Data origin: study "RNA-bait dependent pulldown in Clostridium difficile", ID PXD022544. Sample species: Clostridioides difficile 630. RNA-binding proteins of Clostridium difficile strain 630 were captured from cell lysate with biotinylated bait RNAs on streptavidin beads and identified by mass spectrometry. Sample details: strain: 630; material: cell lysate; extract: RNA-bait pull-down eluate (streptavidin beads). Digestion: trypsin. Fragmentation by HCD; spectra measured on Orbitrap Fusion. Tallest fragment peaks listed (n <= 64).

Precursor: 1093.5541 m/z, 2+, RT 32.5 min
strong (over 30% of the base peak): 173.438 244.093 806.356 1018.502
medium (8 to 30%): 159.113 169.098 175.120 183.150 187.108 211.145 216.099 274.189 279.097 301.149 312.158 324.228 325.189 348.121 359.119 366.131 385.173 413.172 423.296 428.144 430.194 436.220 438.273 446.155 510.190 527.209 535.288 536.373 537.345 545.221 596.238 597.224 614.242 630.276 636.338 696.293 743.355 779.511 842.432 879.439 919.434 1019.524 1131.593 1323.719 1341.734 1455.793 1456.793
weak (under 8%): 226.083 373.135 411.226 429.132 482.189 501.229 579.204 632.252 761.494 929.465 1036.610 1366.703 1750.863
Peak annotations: 806.356: y7 | 919.434: y8 | 1018.502: y9 | 1131.593: y10 | 1341.734: y12 | 1455.793: y13 | 187.108: b2 | 301.149: b3 | 430.194: b4 | 545.221: b5 | 632.252: b6 | 1323.719: y12-H2O | 169.098: b2-H2O | 413.172: b4-NH3 | 527.209: b5-H2O | 614.242: b6-H2O | 159.113: a2 | 324.228: int. PII | 325.189: int. NPI | 359.119: int. NED | 373.135: int. DQE | 423.296: int. PIIV | 438.273: int. NPII | 446.155: int. NEDS | 501.229: int. KDQE | 1456.793: y13 isotope
First choice: SVNEDSVNPIIVLKDQEESA
Estimated confidence: 90%
Next best: n/a
Modified residues: none | Precursor error: +8.5 ppm | Backbone bonds with an ion: 11 of 19 | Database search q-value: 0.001 | Source protein: ATP-dependent Clp protease ATP-binding subunit ClpX (clpX, Q180E8) | Position in protein: 397-416 | Observed mass: 2185.094 Da | Order taken from the database: S1-V2, P9-I10, K14-A20